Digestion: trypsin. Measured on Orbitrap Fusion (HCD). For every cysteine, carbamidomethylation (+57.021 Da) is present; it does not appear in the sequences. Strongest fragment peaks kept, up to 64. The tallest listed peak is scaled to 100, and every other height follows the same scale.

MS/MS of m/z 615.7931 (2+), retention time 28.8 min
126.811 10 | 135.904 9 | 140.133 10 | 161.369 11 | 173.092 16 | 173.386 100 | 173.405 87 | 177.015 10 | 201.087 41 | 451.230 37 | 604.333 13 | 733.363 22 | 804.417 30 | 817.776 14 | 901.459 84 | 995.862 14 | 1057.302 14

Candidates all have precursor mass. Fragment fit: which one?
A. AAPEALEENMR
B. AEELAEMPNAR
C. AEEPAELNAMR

AEEPAELNAMR, labeled C. For the b and y ions, the match counts are 0 for A, 3 for B and 6 for C.

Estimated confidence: 99%
Fragment ions: a2 at 173.092, b2 at 201.087, y8^2+ at 451.230, y5 at 604.333, y6 at 733.363, y7 at 804.417, y8 at 901.459